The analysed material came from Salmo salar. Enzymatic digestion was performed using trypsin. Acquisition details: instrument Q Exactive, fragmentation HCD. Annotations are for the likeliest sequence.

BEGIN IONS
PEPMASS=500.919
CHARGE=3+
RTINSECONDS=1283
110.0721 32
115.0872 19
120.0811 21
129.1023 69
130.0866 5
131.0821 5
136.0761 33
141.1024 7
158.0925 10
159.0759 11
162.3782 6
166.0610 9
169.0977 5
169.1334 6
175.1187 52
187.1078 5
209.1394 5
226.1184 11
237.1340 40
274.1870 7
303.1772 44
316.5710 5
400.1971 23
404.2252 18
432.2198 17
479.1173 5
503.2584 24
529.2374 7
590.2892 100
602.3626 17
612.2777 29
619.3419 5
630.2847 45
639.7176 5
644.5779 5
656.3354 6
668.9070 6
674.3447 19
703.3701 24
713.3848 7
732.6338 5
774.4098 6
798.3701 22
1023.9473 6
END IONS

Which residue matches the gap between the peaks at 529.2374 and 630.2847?
A gap of 101.0473 fits threonine (T), residue mass 101.0477.

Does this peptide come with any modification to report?
None.

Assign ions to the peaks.
110.07 (imm. H) | 131.08 (int(SA-CO)) | 136.08 (imm. Y) | 141.10 (int(PA-CO)) | 158.09 (y1-NH3) | 159.08 (int(SA)) | 169.10 (int(PA)) | 175.12 (y1) | 209.14 (a2) | 237.13 (b2) | 303.18 (y2) | 400.20 (b3) | 432.22 (y3) | 503.26 (y4) | 529.24 (b4) | 590.29 (y5) | 612.28 (b5-H2O) | 630.28 (b5) | 703.37 (y6) | 774.41 (y7) | 798.37 (b7)

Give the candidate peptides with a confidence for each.
VHYETPALSAEQR (99%)